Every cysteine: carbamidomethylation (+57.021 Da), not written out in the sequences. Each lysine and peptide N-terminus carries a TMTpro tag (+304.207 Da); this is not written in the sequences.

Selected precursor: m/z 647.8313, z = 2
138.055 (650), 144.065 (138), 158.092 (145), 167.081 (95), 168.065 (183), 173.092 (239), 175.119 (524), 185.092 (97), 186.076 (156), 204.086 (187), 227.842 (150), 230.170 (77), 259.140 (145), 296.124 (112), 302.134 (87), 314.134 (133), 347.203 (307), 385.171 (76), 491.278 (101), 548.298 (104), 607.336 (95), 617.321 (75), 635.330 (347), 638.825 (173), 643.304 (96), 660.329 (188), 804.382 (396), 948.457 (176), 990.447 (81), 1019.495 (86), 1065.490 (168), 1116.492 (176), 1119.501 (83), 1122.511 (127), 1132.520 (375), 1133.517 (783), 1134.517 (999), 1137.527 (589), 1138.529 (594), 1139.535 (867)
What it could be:
1. GEGSPSEATR, probability 0.99
Mods: only the fixed ones
Precursor error: -0.4 ppm
Intensity explained: 33%
Bond coverage: 6 of 9
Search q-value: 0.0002
Order not fixed by the main ion series: G1-E2, P5-E7
Annotation: y1-NH3 = 158.092, y1 = 175.119, y2-NH3 = 259.140, int(PSE-H2O) = 296.124, int(EAT) = 302.134, int(PSE) = 314.134, y3 = 347.203, int(PSEA) = 385.171, b2 = 491.278, b3 = 548.298, a4 = 607.336, b4-H2O = 617.321, b4 = 635.330, precursor-H2O^2 = 638.825, y6-NH3 = 643.304, y6 = 660.329, y8 = 804.382, b7 = 948.457, b8 = 1019.495

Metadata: The sample was taken from Homo sapiens. Sample conditions: method: TMTpro 18-plex, Orbitrap HCD MS2. The digest was prepared with trypsin. Fragmentation | HCD.